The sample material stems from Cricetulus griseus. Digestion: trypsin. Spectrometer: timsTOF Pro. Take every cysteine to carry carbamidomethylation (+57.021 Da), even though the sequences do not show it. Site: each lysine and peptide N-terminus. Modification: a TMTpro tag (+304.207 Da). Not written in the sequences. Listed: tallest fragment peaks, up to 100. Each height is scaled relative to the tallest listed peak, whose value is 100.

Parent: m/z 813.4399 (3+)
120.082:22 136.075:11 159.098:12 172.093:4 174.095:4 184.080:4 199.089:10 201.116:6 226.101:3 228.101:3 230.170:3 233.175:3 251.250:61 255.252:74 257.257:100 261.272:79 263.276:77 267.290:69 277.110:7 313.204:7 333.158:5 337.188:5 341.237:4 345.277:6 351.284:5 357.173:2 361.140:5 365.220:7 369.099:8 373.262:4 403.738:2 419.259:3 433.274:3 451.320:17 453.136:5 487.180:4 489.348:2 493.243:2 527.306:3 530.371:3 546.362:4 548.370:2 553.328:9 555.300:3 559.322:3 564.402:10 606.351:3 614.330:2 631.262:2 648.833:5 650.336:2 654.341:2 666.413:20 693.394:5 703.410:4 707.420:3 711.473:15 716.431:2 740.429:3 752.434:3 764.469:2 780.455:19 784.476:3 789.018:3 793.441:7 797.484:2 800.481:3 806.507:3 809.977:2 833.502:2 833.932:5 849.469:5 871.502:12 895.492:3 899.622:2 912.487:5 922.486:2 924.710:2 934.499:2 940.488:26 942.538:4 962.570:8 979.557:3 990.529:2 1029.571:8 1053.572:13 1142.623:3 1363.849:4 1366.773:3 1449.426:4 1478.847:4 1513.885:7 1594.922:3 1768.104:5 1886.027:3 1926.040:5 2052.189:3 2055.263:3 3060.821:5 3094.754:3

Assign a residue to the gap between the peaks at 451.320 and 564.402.
Observed 113.082, residue mass 113.084, matched to leucine or isoleucine (L/I).

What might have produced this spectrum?
TFLNCLQDLSACFLK [very strong, 99%]

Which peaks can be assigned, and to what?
{"b5": 940.488, "imm F": 120.082, "b3": 666.413, "b4": 780.455, "y1": 451.320, "y3": 711.473, "b6": 1053.572, "y4": 871.502, "y2": 564.402, "b2": 553.328, "y6": 1029.571, "a5": 912.487, "y5": 942.538}